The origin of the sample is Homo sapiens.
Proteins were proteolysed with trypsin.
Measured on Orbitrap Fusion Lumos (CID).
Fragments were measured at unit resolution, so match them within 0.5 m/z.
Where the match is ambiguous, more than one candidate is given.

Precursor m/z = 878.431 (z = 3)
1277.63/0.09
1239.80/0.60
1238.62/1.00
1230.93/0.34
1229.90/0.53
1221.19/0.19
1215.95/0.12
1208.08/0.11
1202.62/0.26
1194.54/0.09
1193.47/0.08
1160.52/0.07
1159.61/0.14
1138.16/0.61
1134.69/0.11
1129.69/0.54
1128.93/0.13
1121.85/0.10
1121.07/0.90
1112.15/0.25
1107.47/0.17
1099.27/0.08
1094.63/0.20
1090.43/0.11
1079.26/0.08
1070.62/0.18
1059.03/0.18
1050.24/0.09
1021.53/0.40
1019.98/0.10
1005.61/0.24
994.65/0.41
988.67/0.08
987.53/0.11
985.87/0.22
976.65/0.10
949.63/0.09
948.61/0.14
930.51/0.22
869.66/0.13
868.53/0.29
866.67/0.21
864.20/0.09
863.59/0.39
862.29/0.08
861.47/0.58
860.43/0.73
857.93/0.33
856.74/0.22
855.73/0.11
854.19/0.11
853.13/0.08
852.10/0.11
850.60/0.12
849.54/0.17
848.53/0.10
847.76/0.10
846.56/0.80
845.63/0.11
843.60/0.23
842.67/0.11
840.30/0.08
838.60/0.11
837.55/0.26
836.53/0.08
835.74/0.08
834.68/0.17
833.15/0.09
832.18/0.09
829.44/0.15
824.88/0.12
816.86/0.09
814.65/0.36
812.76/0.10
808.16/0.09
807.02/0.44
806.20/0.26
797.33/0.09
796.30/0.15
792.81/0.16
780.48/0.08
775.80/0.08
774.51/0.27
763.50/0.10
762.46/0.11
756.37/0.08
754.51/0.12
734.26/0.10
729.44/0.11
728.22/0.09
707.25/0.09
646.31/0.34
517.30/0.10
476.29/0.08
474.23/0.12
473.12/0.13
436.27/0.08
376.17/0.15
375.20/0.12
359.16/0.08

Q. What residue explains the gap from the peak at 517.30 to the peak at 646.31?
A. The spacing of 129.01 matches glutamate (E), whose residue mass is 129.04.

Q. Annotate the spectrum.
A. 1121.07 (b20++), 846.56 (b15-H2O++), 1138.16 (y21++), 1229.90 (b21++), 807.02 (b14++), 994.65 (y18++), 1021.53 (y8+), 646.31 (b4+), 774.51 (b5+), 1005.61 (b8+), 843.60 (y15++), 930.51 (y17++ or b7-H2O+), 1094.63 (y20++), 1070.62 (b19++), 1059.03 (y19++), 796.30 (y6+), 1159.61 (b10+), 948.61 (b7+), 375.20 (y2-H2O+), 987.53 (b8-H2O+), 855.73 (b15++), 1019.98 (b18++), 517.30 (b3+), 976.65 (b17++), 797.33 (y6+ 13C), 949.63 (b7+ 13C), 359.16 (b1+), 476.29 (y3-H2O+), 988.67 (b8-H2O+ 13C)

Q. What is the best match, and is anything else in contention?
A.
#1 (tmt)-ESAEQSSGPGPSLRPQNSTTW(diox)R (0.90)